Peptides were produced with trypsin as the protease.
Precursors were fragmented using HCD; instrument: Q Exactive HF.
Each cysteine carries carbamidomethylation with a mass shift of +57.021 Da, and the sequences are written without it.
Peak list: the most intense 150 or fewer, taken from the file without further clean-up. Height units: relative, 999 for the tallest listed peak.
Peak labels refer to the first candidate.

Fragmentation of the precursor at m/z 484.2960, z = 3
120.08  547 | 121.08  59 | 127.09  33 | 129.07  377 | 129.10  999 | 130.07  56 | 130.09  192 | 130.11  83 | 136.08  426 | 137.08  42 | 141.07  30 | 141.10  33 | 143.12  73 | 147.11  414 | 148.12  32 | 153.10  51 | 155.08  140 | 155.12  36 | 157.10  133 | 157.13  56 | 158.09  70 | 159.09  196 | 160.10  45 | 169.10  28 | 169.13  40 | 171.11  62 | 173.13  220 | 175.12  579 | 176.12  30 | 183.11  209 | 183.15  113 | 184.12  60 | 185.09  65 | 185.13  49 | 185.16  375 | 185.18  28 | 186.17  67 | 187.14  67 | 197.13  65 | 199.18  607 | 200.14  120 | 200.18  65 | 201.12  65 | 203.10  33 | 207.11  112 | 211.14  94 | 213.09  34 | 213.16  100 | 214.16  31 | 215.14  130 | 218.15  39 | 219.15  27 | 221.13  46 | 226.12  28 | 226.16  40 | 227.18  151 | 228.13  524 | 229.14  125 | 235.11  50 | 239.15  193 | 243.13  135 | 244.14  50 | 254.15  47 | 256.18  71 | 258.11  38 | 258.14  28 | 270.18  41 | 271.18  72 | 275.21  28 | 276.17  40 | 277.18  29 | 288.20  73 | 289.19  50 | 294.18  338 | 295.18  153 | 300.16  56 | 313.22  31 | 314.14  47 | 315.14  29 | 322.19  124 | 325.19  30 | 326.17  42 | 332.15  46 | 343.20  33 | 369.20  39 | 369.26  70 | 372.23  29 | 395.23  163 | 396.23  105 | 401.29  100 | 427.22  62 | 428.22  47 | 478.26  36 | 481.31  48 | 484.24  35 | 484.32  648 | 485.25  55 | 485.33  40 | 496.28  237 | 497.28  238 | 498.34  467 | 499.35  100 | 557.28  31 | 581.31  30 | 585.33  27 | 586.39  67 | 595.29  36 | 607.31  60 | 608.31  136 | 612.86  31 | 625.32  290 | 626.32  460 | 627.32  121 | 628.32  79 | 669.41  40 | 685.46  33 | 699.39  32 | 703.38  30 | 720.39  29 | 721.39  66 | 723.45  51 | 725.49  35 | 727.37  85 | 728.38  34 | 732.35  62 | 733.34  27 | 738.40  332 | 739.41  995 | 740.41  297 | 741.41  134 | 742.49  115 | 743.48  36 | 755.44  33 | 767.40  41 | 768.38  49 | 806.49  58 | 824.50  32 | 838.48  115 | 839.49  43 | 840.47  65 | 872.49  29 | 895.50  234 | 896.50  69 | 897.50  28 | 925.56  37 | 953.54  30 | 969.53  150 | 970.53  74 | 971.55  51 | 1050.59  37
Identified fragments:
175.12: y1
288.20: y2
401.29: y3
498.34: y4
872.49: y8
969.53: y9
612.86: y11++
227.18: b2
723.45: b7
824.50: b8
953.54: b9
1050.59: b10
158.09: y1-NH3
271.18: y2-NH3
481.31: y4-NH3
806.49: b8-H2O
199.18: a2
176.12: y1 isotope
200.18: a2 isotope
970.53: y9 isotope
Best candidate: ILVRPSGTEPLIR - 99%
Mods: none | Molecular formula: C65H115N19O18 | Calculated mass: 1449.8667 Da
Apparently also in the isolation window: AGVLETTFK [z=2] - b2 129.07, y1 147.11, b3 228.13, y2 294.18, y3 395.23, y4 496.28, y5 625.32, y6 738.40